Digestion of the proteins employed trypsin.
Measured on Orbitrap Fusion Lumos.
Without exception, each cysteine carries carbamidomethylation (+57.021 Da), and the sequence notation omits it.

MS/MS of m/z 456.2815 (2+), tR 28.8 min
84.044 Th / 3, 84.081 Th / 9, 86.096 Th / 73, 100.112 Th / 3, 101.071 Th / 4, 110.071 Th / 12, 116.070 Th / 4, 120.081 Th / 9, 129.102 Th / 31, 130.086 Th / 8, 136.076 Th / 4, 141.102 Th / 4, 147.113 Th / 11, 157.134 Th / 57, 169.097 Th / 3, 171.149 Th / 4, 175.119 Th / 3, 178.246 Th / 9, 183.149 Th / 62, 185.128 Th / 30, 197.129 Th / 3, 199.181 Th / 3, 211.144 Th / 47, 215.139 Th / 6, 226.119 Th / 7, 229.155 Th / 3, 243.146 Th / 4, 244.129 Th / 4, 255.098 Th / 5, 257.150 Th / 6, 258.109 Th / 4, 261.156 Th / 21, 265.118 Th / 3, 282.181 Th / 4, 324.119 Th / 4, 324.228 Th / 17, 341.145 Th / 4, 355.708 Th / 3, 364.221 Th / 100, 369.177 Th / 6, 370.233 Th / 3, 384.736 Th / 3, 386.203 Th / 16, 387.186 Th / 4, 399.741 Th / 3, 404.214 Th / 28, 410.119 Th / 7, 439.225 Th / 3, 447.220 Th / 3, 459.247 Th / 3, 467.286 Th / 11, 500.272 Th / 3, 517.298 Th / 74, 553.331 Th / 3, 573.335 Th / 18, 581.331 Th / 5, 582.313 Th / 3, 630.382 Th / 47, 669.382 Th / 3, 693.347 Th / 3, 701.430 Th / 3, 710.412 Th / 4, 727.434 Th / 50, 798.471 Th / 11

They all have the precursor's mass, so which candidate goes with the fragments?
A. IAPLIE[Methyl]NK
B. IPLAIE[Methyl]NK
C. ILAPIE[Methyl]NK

Answer: A
b and y ions matched: 11 for A, 9 for B and 6 for C.

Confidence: 90%
Peak labels:
- y6(2+), 364.221
- y4, 517.298
- immonium L/I, 86.096
- internal PL-CO, 183.149
- a2, 157.134
- y6, 727.434
- y5, 630.382
- internal PL, 211.144
- y1-H2O, 129.102
- b2, 185.128
- y3, 404.214
- y2, 261.156
- internal PLI, 324.228
- y3-H2O, 386.203
- internal PLIE[Methyl], 467.286
- y1, 147.113
- y7, 798.471
- immonium K-NH3, 84.081
- y1-NH3, 130.086
- internal IE[Methyl], 257.150
- internal PLIE[Methyl]N, 581.331
- y2-NH3, 244.129
- y2-H2O, 243.146
- internal E[Methyl]N, 258.109
- internal AP-CO, 141.102
- y6-NH3, 710.412
- b3, 282.181
- y3-NH3, 387.186
- internal LIE[Methyl], 370.233
- y7(2+), 399.741
- internal AP, 169.097
- internal IE[Methyl]-CO, 229.155
- y6-NH3(2+), 355.708
- y4-NH3, 500.272